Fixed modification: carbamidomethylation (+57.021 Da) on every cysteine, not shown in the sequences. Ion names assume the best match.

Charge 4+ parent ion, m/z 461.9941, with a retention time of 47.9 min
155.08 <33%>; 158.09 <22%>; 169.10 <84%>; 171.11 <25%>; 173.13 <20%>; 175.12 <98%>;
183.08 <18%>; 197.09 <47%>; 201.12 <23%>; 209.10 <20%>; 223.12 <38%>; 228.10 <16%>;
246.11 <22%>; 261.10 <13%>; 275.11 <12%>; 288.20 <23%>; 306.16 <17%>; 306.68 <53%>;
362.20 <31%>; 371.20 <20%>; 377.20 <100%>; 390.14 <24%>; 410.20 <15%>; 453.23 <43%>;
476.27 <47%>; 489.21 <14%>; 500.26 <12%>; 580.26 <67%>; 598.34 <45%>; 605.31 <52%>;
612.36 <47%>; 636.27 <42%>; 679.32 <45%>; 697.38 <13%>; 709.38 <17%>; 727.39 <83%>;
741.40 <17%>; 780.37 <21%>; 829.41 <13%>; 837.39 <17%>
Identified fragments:
mz,ion
175.12,y1
306.16,y2
377.20,y3
476.27,y4
605.31,y5
500.26,b9²⁺
158.09,y1-NH3
679.32,y12-H2O²⁺
Call: NKKVAEDVDLQEVAMR
Est. probability: 90%
Formula: C77H133N23O27S | Theoretical neutral mass: 1843.9462 Da | Matched intensity: 29% | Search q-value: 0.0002 | Protein's organism: Chlamydomonas reinhardtii | Stretches of unproven order: N1-D9, L10-Q11

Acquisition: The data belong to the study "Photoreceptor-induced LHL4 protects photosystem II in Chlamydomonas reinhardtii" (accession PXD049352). Species of origin: Chlamydomonas reinhardtii. Protein cleavage by trypsin. Acquisition was done on Orbitrap Exploris 480.